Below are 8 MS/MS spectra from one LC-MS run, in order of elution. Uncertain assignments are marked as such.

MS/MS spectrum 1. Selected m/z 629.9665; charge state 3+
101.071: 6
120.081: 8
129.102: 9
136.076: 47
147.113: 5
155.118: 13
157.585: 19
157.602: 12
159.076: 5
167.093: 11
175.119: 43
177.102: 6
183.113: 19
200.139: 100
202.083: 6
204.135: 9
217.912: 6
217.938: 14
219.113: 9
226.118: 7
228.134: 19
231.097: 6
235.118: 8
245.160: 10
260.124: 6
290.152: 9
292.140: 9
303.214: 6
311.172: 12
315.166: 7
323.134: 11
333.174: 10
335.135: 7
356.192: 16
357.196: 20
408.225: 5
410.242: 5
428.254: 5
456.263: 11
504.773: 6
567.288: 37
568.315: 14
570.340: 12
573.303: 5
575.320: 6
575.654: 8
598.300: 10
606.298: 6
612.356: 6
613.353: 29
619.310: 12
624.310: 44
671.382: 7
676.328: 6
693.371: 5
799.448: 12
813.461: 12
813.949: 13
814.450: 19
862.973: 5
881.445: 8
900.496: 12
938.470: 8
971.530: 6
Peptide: NLTEQNSYSNIPH[Carbamidomethyl]EGK
Chance of being right: 0.35
Also possible: another sequence or form, probability 0.65
Peak labels:
101.071: 6 immonium Q
120.081: 8 ?
129.102: 9 y1-H2O
136.076: 47 immonium Y
147.113: 5 y1
155.118: 13 ?
157.585: 19 ?
157.602: 12 ?
159.076: 5 ?
167.093: 11 y3(2+)
175.119: 43 ?
177.102: 6 ?
183.113: 19 ?
200.139: 100 a2
202.083: 6 ?
204.135: 9 y2
217.912: 6 ?
217.938: 14 ?
219.113: 9 ?
226.118: 7 ?
228.134: 19 b2
231.097: 6 ?
235.118: 8 ?
245.160: 10 ?
260.124: 6 ?
290.152: 9 ?
292.140: 9 ?
303.214: 6 ?
311.172: 12 b3-H2O
315.166: 7 y3-H2O
323.134: 11 ?
333.174: 10 y3
335.135: 7 ?
356.192: 16 ?
357.196: 20 ?
408.225: 5 ?
410.242: 5 ?
428.254: 5 ?
456.263: 11 ?
504.773: 6 ?
567.288: 37 ?
568.315: 14 ?
570.340: 12 ?
573.303: 5 ?
575.320: 6 ?
575.654: 8 ?
598.300: 10 ?
606.298: 6 y5-H2O
612.356: 6 ?
613.353: 29 ?
619.310: 12 ?
624.310: 44 y5
671.382: 7 ?
676.328: 6 ?
693.371: 5 ?
799.448: 12 ?
813.461: 12 ?
813.949: 13 ?
814.450: 19 ?
862.973: 5 ?
881.445: 8 ?
900.496: 12 ?
938.470: 8 y8
971.530: 6 ?

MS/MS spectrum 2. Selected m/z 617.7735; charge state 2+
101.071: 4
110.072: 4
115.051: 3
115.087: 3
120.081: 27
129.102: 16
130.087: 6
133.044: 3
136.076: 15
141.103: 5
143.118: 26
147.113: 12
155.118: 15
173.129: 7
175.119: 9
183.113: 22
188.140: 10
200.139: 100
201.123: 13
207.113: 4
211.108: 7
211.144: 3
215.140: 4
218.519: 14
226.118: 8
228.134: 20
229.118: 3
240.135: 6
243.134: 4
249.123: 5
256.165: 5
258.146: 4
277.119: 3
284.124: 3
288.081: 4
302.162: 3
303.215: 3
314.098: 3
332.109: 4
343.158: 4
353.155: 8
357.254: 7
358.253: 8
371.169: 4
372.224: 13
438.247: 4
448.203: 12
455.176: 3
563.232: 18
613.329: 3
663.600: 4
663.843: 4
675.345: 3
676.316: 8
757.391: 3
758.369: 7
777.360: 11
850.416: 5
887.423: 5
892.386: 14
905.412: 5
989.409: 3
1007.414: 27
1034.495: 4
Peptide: NLDDTIDD[Carbamidomethyl]EK
Chance of being right: 0.65
Also possible: NLDDTIDDE[Carbamidomethyl]K, probability 0.05; another sequence or form, probability 0.30
Too few site-determining ions to place the modification firmly.
Peak labels for the first candidate:
101.071: 4 ?
110.072: 4 ?
115.051: 3 ?
115.087: 3 ?
120.081: 27 ?
129.102: 16 y1-H2O
130.087: 6 y1-NH3
133.044: 3 ?
136.076: 15 ?
141.103: 5 ?
143.118: 26 ?
147.113: 12 y1
155.118: 15 ?
173.129: 7 ?
175.119: 9 ?
183.113: 22 ?
188.140: 10 ?
200.139: 100 a2
201.123: 13 int(LD-CO)
207.113: 4 ?
211.108: 7 b2-NH3
211.144: 3 ?
215.140: 4 int(TI)
218.519: 14 ?
226.118: 8 ?
228.134: 20 b2
229.118: 3 int(LD)
240.135: 6 ?
243.134: 4 ?
249.123: 5 ?
256.165: 5 ?
258.146: 4 y2-H2O
277.119: 3 ?
284.124: 3 ?
288.081: 4 int(DD[Carbamidomethyl])
302.162: 3 ?
303.215: 3 ?
314.098: 3 int(DDT-H2O)
332.109: 4 int(DDT)
343.158: 4 b3
353.155: 8 ?
357.254: 7 ?
358.253: 8 ?
371.169: 4 ?
372.224: 13 ?
438.247: 4 ?
448.203: 12 y3
455.176: 3 ?
563.232: 18 y4
613.329: 3 ?
663.600: 4 ?
663.843: 4 ?
675.345: 3 ?
676.316: 8 y5
757.391: 3 ?
758.369: 7 ?
777.360: 11 y6
850.416: 5 ?
887.423: 5 ?
892.386: 14 y7
905.412: 5 ?
989.409: 3 y8-H2O
1007.414: 27 y8
1034.495: 4 ?

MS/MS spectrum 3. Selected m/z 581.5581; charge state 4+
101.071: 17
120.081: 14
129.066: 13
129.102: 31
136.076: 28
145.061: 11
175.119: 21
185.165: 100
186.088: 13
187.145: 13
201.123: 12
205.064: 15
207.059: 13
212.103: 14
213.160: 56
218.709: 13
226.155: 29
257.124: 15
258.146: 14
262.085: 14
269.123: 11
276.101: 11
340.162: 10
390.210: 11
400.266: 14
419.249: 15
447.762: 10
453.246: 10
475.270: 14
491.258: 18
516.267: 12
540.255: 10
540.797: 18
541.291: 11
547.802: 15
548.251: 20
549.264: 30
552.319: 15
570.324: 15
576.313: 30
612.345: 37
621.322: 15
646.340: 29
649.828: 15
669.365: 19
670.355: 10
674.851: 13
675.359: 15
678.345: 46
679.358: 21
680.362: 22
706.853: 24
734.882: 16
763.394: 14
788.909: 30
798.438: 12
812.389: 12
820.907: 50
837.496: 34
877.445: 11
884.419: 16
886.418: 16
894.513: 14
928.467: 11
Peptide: VLAGQTLDINM[Oxidation]AGE[Carbamidomethyl]PKPDRPK
Chance of being right: 0.45
Also possible: VLAGQTLDINM[Oxidation]AGEPKPD[Carbamidomethyl]RPK, probability 0.10; VLAGQTLDINM[Oxidation]AGEPK[Carbamidomethyl]PDRPK, probability 0.10; another sequence or form, probability 0.35
Too few site-determining ions to place the modification firmly.
Peak labels for the first candidate:
101.071: 17 immonium Q
120.081: 14 ?
129.066: 13 ?
129.102: 31 y1-H2O
136.076: 28 ?
145.061: 11 ?
175.119: 21 ?
185.165: 100 a2
186.088: 13 ?
187.145: 13 ?
201.123: 12 ?
205.064: 15 ?
207.059: 13 ?
212.103: 14 ?
213.160: 56 b2
218.709: 13 ?
226.155: 29 y2-H2O
257.124: 15 int(AGQ)
258.146: 14 ?
262.085: 14 ?
269.123: 11 ?
276.101: 11 int(M[Oxidation]AG)
340.162: 10 ?
390.210: 11 ?
400.266: 14 y3
419.249: 15 y7(2+)
447.762: 10 ?
453.246: 10 ?
475.270: 14 ?
491.258: 18 ?
516.267: 12 ?
540.255: 10 ?
540.797: 18 y9(2+)
541.291: 11 ?
547.802: 15 ?
548.251: 20 ?
549.264: 30 ?
552.319: 15 b6-H2O
570.324: 15 b6
576.313: 30 y10(2+)
612.345: 37 y5
621.322: 15 ?
646.340: 29 ?
649.828: 15 y11(2+)
669.365: 19 ?
670.355: 10 ?
674.851: 13 y12-CH4SO(2+)
675.359: 15 ?
678.345: 46 ?
679.358: 21 ?
680.362: 22 ?
706.853: 24 y12(2+)
734.882: 16 ?
763.394: 14 y13(2+)
788.909: 30 y14-CH4SO(2+)
798.438: 12 b8
812.389: 12 y14-NH3(2+)
820.907: 50 y14(2+)
837.496: 34 y7
877.445: 11 y15(2+)
884.419: 16 ?
886.418: 16 ?
894.513: 14 ?
928.467: 11 ?

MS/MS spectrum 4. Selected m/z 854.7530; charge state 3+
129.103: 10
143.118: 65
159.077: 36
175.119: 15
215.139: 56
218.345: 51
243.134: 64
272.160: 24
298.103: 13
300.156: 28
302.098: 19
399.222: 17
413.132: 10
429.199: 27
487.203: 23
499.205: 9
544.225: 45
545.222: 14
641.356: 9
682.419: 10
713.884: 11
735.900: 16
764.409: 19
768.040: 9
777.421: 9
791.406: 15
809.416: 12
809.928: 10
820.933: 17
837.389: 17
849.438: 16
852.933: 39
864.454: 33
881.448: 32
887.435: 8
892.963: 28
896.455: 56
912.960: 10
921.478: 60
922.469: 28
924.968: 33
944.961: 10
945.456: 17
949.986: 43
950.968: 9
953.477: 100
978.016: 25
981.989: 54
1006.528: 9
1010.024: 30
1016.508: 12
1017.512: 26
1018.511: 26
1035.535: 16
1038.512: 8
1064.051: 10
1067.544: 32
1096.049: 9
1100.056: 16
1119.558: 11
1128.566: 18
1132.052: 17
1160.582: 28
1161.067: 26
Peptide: LE[Carbamidomethyl]EDINSSM[Oxidation]TNSTAASRPPVTLR
Chance of being right: 0.15
Also possible: [Carbamidomethyl]-LEEDINSSM[Oxidation]TNSTAASRPPVTLR, probability 0.15; LEE[Carbamidomethyl]DINSSM[Oxidation]TNSTAASRPPVTLR, probability 0.10; another sequence or form, probability 0.60
Too few site-determining ions to place the modification firmly.
Peak labels for the first candidate:
129.103: 10 ?
143.118: 65 ?
159.077: 36 ?
175.119: 15 y1
215.139: 56 ?
218.345: 51 ?
243.134: 64 ?
272.160: 24 a2
298.103: 13 ?
300.156: 28 b2
302.098: 19 ?
399.222: 17 ?
413.132: 10 ?
429.199: 27 b3
487.203: 23 ?
499.205: 9 ?
544.225: 45 b4
545.222: 14 ?
641.356: 9 ?
682.419: 10 y6
713.884: 11 ?
735.900: 16 y14(2+)
764.409: 19 ?
768.040: 9 ?
777.421: 9 y15-CH4SO(2+)
791.406: 15 ?
809.416: 12 y15(2+)
809.928: 10 ?
820.933: 17 ?
837.389: 17 ?
849.438: 16 ?
852.933: 39 y16(2+)
864.454: 33 y17-CH4SO(2+)
881.448: 32 ?
887.435: 8 ?
892.963: 28 ?
896.455: 56 y17(2+)
912.960: 10 ?
921.478: 60 y18-CH4SO(2+)
922.469: 28 ?
924.968: 33 ?
944.961: 10 y18-NH3(2+)
945.456: 17 y18-NH3(2+) M+1
949.986: 43 ?
950.968: 9 ?
953.477: 100 y18(2+)
978.016: 25 y19-CH4SO(2+)
981.989: 54 ?
1006.528: 9 ?
1010.024: 30 y19(2+)
1016.508: 12 ?
1017.512: 26 ?
1018.511: 26 ?
1035.535: 16 y20-CH4SO(2+)
1038.512: 8 ?
1064.051: 10 ?
1067.544: 32 y20(2+)
1096.049: 9 ?
1100.056: 16 y21-CH4SO(2+)
1119.558: 11 ?
1128.566: 18 ?
1132.052: 17 y21(2+)
1160.582: 28 ?
1161.067: 26 ?

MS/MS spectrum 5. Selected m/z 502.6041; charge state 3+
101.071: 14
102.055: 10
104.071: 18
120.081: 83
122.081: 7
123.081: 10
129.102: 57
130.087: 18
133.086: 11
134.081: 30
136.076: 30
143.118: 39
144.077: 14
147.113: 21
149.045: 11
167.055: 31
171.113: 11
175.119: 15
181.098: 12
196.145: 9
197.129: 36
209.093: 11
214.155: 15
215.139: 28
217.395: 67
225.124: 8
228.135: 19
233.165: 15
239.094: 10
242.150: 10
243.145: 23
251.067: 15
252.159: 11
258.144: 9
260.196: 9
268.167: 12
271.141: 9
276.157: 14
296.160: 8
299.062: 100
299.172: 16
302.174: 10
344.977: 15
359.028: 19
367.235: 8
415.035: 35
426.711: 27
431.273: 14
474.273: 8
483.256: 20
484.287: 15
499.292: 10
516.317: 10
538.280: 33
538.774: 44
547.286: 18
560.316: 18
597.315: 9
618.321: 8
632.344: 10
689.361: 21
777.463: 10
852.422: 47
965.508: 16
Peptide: ELAVQIYEE[Carbamidomethyl]ARK
Chance of being right: 0.35
Also possible: another sequence or form, probability 0.65
Peak labels:
101.071: 14 immonium Q
102.055: 10 a1
104.071: 18 ?
120.081: 83 ?
122.081: 7 ?
123.081: 10 ?
129.102: 57 y1-H2O
130.087: 18 y1-NH3
133.086: 11 ?
134.081: 30 ?
136.076: 30 immonium Y
143.118: 39 ?
144.077: 14 ?
147.113: 21 y1
149.045: 11 ?
167.055: 31 ?
171.113: 11 ?
175.119: 15 ?
181.098: 12 ?
196.145: 9 ?
197.129: 36 ?
209.093: 11 ?
214.155: 15 ?
215.139: 28 a2
217.395: 67 ?
225.124: 8 b2-H2O
228.135: 19 ?
233.165: 15 ?
239.094: 10 ?
242.150: 10 ?
243.145: 23 ?
251.067: 15 ?
252.159: 11 ?
258.144: 9 ?
260.196: 9 ?
268.167: 12 ?
271.141: 9 ?
276.157: 14 ?
296.160: 8 b3-H2O
299.062: 100 ?
299.172: 16 int(AVQ)
302.174: 10 ?
344.977: 15 ?
359.028: 19 ?
367.235: 8 ?
415.035: 35 ?
426.711: 27 y6(2+)
431.273: 14 ?
474.273: 8 ?
483.256: 20 y7(2+)
484.287: 15 ?
499.292: 10 ?
516.317: 10 ?
538.280: 33 y8-H2O(2+)
538.774: 44 y8-NH3(2+)
547.286: 18 y8(2+)
560.316: 18 y4
597.315: 9 ?
618.321: 8 ?
632.344: 10 y10(2+)
689.361: 21 y5
777.463: 10 ?
852.422: 47 y6
965.508: 16 y7

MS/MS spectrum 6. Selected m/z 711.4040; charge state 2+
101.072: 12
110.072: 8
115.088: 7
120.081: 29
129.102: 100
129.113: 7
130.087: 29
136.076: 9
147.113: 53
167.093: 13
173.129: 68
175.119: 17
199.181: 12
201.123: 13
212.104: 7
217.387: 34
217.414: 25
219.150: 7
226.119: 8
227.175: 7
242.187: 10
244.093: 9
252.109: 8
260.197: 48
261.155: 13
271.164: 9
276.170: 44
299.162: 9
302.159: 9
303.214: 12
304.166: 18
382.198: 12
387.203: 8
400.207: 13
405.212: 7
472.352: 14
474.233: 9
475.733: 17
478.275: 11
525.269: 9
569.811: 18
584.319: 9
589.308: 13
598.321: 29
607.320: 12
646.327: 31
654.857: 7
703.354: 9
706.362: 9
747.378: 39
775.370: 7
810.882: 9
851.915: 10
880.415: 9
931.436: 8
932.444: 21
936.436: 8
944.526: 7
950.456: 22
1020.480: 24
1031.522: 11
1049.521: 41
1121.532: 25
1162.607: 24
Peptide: LLGH[Carbamidomethyl]EVEDVIIK
Chance of being right: 0.90
Share of listed intensity explained: 45%; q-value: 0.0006; Protein: Regulator of nonsense transcripts 1 (UPF1, Q92900); Residues: 456-467; Organism: Homo sapiens
Peak labels:
101.072: 12 ?
110.072: 8 immonium H
115.088: 7 ?
120.081: 29 ?
129.102: 100 y1-H2O
129.113: 7 ?
130.087: 29 y1-NH3
136.076: 9 ?
147.113: 53 y1
167.093: 13 ?
173.129: 68 ?
175.119: 17 ?
199.181: 12 a2
201.123: 13 ?
212.104: 7 ?
217.387: 34 ?
217.414: 25 ?
219.150: 7 ?
226.119: 8 ?
227.175: 7 b2
242.187: 10 y2-H2O
244.093: 9 ?
252.109: 8 ?
260.197: 48 y2
261.155: 13 ?
271.164: 9 ?
276.170: 44 ?
299.162: 9 ?
302.159: 9 ?
303.214: 12 ?
304.166: 18 ?
382.198: 12 ?
387.203: 8 ?
400.207: 13 ?
405.212: 7 ?
472.352: 14 y4
474.233: 9 ?
475.733: 17 b8(2+)
478.275: 11 b4
525.269: 9 b9(2+)
569.811: 18 y9(2+)
584.319: 9 ?
589.308: 13 b5-H2O
598.321: 29 y10(2+)
607.320: 12 b5
646.327: 31 ?
654.857: 7 y11(2+)
703.354: 9 ?
706.362: 9 ?
747.378: 39 ?
775.370: 7 ?
810.882: 9 ?
851.915: 10 ?
880.415: 9 ?
931.436: 8 ?
932.444: 21 b8-H2O
936.436: 8 ?
944.526: 7 y8
950.456: 22 b8
1020.480: 24 ?
1031.522: 11 b9-H2O
1049.521: 41 b9
1121.532: 25 ?
1162.607: 24 b10

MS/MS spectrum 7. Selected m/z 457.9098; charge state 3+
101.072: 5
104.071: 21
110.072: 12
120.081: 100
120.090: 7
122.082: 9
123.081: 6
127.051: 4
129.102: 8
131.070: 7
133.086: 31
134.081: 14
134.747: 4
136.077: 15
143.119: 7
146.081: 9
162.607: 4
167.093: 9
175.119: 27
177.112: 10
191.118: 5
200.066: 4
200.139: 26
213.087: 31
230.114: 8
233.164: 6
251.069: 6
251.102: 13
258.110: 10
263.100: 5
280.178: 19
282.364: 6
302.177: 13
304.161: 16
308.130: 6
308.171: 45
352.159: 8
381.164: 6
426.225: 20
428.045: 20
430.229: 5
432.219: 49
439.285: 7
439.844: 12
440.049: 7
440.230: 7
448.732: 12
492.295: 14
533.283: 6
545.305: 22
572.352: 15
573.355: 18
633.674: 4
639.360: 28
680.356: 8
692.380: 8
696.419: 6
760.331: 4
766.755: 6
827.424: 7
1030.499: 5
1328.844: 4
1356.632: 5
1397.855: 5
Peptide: H[Carbamidomethyl]LPGAFFLGAER
Chance of being right: 0.65
Also possible: [Carbamidomethyl]-HLPGAFFLGAER, probability 0.05; another sequence or form, probability 0.30
Too few site-determining ions to place the modification firmly.
Peak labels for the first candidate:
101.072: 5 ?
104.071: 21 ?
110.072: 12 immonium H
120.081: 100 immonium F
120.090: 7 ?
122.082: 9 ?
123.081: 6 ?
127.051: 4 ?
129.102: 8 ?
131.070: 7 ?
133.086: 31 ?
134.081: 14 ?
134.747: 4 ?
136.077: 15 ?
143.119: 7 ?
146.081: 9 ?
162.607: 4 ?
167.093: 9 a1
175.119: 27 y1
177.112: 10 ?
191.118: 5 ?
200.066: 4 ?
200.139: 26 ?
213.087: 31 ?
230.114: 8 ?
233.164: 6 ?
251.069: 6 ?
251.102: 13 ?
258.110: 10 int(GAE)
263.100: 5 ?
280.178: 19 a2
282.364: 6 ?
302.177: 13 ?
304.161: 16 y2
308.130: 6 ?
308.171: 45 b2
352.159: 8 ?
381.164: 6 ?
426.225: 20 ?
428.045: 20 ?
430.229: 5 ?
432.219: 49 y4
439.285: 7 ?
439.844: 12 ?
440.049: 7 ?
440.230: 7 ?
448.732: 12 ?
492.295: 14 ?
533.283: 6 b5
545.305: 22 y5
572.352: 15 ?
573.355: 18 ?
633.674: 4 ?
639.360: 28 ?
680.356: 8 b6
692.380: 8 y6
696.419: 6 ?
760.331: 4 ?
766.755: 6 ?
827.424: 7 b7
1030.499: 5 ?
1328.844: 4 ?
1356.632: 5 ?
1397.855: 5 ?

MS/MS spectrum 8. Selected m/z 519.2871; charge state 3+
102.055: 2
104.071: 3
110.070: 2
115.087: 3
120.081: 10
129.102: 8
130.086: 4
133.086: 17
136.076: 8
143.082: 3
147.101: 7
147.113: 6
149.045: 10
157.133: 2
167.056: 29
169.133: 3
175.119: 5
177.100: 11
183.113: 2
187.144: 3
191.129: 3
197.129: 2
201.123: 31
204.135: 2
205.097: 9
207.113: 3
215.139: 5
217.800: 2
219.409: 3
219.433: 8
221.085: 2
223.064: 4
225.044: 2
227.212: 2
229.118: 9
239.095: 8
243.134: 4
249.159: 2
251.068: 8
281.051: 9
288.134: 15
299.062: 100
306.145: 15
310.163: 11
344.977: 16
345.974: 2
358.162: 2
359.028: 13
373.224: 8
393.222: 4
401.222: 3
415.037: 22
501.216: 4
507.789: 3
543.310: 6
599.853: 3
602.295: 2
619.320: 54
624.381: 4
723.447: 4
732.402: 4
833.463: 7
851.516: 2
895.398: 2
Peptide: DLELAYQVH[Carbamidomethyl]GLLK
Chance of being right: 0.70
Also possible: another sequence or form, probability 0.30
Peak labels:
102.055: 2 immonium E
104.071: 3 ?
110.070: 2 immonium H
115.087: 3 ?
120.081: 10 ?
129.102: 8 y1-H2O
130.086: 4 y1-NH3
133.086: 17 ?
136.076: 8 immonium Y
143.082: 3 ?
147.101: 7 ?
147.113: 6 y1
149.045: 10 ?
157.133: 2 ?
167.056: 29 ?
169.133: 3 ?
175.119: 5 ?
177.100: 11 ?
183.113: 2 ?
187.144: 3 y3(2+)
191.129: 3 ?
197.129: 2 ?
201.123: 31 a2
204.135: 2 ?
205.097: 9 ?
207.113: 3 ?
215.139: 5 ?
217.800: 2 ?
219.409: 3 ?
219.433: 8 ?
221.085: 2 ?
223.064: 4 ?
225.044: 2 ?
227.212: 2 ?
229.118: 9 b2
239.095: 8 ?
243.134: 4 ?
249.159: 2 ?
251.068: 8 ?
281.051: 9 ?
288.134: 15 ?
299.062: 100 ?
306.145: 15 ?
310.163: 11 ?
344.977: 16 ?
345.974: 2 ?
358.162: 2 b3
359.028: 13 ?
373.224: 8 ?
393.222: 4 ?
401.222: 3 ?
415.037: 22 ?
501.216: 4 ?
507.789: 3 y8(2+)
543.310: 6 y9(2+)
599.853: 3 y10(2+)
602.295: 2 ?
619.320: 54 ?
624.381: 4 y5
723.447: 4 y6
732.402: 4 ?
833.463: 7 ?
851.516: 2 y7
895.398: 2 ?

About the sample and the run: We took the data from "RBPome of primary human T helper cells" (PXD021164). The sample derives from Homo sapiens. UV crosslinking, oligo-dT capture, RNase A elution, acetone precipitation, urea denaturation, reduction/alkylation, Lys-C/trypsin digestion, C18 StageTip; EASY-nLC 1000, 50 cm C18 column, 100-min gradient, Q Exactive HF-X, DDA top 12 HCD, positive mode. Conditions of this sample: material: CD4+ T helper cells (TH0 culture); treatment: UV crosslinking; extract: oligo-dT RNA interactome capture eluate, RNase treated. Proteolytic enzyme: trypsin. These are HCD spectra.